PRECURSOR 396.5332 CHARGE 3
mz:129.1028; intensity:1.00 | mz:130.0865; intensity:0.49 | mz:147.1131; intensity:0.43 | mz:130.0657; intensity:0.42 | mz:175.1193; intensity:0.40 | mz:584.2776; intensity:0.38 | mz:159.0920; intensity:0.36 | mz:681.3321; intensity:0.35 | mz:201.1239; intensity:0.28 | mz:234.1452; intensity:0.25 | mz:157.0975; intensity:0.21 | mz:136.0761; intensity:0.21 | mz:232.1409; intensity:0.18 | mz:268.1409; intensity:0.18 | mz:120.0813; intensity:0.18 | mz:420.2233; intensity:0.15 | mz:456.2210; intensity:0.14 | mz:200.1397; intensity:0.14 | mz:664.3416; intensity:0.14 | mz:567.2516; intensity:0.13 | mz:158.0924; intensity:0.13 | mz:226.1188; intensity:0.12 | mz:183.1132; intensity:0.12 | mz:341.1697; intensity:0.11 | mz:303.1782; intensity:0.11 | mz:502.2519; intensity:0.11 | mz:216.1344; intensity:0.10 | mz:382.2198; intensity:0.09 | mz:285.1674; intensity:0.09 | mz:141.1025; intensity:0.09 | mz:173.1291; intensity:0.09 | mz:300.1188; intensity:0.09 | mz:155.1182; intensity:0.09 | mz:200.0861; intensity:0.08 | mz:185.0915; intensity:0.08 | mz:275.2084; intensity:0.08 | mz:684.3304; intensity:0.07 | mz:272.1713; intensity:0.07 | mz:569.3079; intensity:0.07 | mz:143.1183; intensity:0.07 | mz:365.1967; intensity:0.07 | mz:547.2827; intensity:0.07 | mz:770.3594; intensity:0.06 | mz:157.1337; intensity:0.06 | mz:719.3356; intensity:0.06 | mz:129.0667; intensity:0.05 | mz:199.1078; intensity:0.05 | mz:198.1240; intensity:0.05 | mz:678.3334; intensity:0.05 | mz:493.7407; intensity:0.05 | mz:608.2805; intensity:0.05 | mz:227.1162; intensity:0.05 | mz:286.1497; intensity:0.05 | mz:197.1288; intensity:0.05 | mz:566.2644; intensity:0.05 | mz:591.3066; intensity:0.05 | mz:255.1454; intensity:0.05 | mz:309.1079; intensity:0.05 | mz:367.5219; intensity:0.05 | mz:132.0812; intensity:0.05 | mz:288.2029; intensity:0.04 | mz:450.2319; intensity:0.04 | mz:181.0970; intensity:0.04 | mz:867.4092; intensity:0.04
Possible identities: {"SPQRPSDWSK": "very high, 98%"}
Modifications: none | Chemical formula: C51H78N16O17 | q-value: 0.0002 | From protein: Telomere-associated protein RIF1 (RIF1, Q5UIP0) | Residues: 782-791 | Protein's organism: Homo sapiens
Ion assignments:
mz:129.1028; intensity:1.00; assignment:y(1)-H2O | mz:130.0865; intensity:0.49; assignment:y(1)-NH3 | mz:147.1131; intensity:0.43; assignment:y(1) | mz:130.0657; intensity:0.42; assignment:? | mz:175.1193; intensity:0.40; assignment:? | mz:584.2776; intensity:0.38; assignment:? | mz:159.0920; intensity:0.36; assignment:W immonium | mz:681.3321; intensity:0.35; assignment:int. PQRPSD | mz:201.1239; intensity:0.28; assignment:? | mz:234.1452; intensity:0.25; assignment:y(2) | mz:157.0975; intensity:0.21; assignment:a(2) | mz:136.0761; intensity:0.21; assignment:? | mz:232.1409; intensity:0.18; assignment:? | mz:268.1409; intensity:0.18; assignment:? | mz:120.0813; intensity:0.18; assignment:? | mz:420.2233; intensity:0.15; assignment:y(3) | mz:456.2210; intensity:0.14; assignment:int. RPSD | mz:200.1397; intensity:0.14; assignment:? | mz:664.3416; intensity:0.14; assignment:? | mz:567.2516; intensity:0.13; assignment:? | mz:158.0924; intensity:0.13; assignment:? | mz:226.1188; intensity:0.12; assignment:? | mz:183.1132; intensity:0.12; assignment:? | mz:341.1697; intensity:0.11; assignment:? | mz:303.1782; intensity:0.11; assignment:? | mz:502.2519; intensity:0.11; assignment:y(8)²⁺ | mz:216.1344; intensity:0.10; assignment:y(2)-H2O | mz:382.2198; intensity:0.09; assignment:int. PQR | mz:285.1674; intensity:0.09; assignment:? | mz:141.1025; intensity:0.09; assignment:? | mz:173.1291; intensity:0.09; assignment:? | mz:300.1188; intensity:0.09; assignment:int. PSD | mz:155.1182; intensity:0.09; assignment:? | mz:200.0861; intensity:0.08; assignment:? | mz:185.0915; intensity:0.08; assignment:b(2) | mz:275.2084; intensity:0.08; assignment:? | mz:684.3304; intensity:0.07; assignment:? | mz:272.1713; intensity:0.07; assignment:? | mz:569.3079; intensity:0.07; assignment:? | mz:143.1183; intensity:0.07; assignment:? | mz:365.1967; intensity:0.07; assignment:? | mz:547.2827; intensity:0.07; assignment:? | mz:770.3594; intensity:0.06; assignment:? | mz:157.1337; intensity:0.06; assignment:? | mz:719.3356; intensity:0.06; assignment:y(6) | mz:129.0667; intensity:0.05; assignment:? | mz:199.1078; intensity:0.05; assignment:? | mz:198.1240; intensity:0.05; assignment:? | mz:678.3334; intensity:0.05; assignment:? | mz:493.7407; intensity:0.05; assignment:y(8)-NH3²⁺ | mz:608.2805; intensity:0.05; assignment:? | mz:227.1162; intensity:0.05; assignment:? | mz:286.1497; intensity:0.05; assignment:? | mz:197.1288; intensity:0.05; assignment:? | mz:566.2644; intensity:0.05; assignment:? | mz:591.3066; intensity:0.05; assignment:? | mz:255.1454; intensity:0.05; assignment:? | mz:309.1079; intensity:0.05; assignment:? | mz:367.5219; intensity:0.05; assignment:y(9)³⁺ | mz:132.0812; intensity:0.05; assignment:? | mz:288.2029; intensity:0.04; assignment:? | mz:450.2319; intensity:0.04; assignment:? | mz:181.0970; intensity:0.04; assignment:? | mz:867.4092; intensity:0.04; assignment:?

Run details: The analysed material came from Homo sapiens. Sample conditions: strain: HEK293T; material: cells; genotype: overexpression of SFB-tagged ASF1A; treatment: bait: SFB-ASF1A; extract: tandem affinity purification. Proteins were subjected to digestion with trypsin. How were the spectra acquired? On Q Exactive HF, using HCD.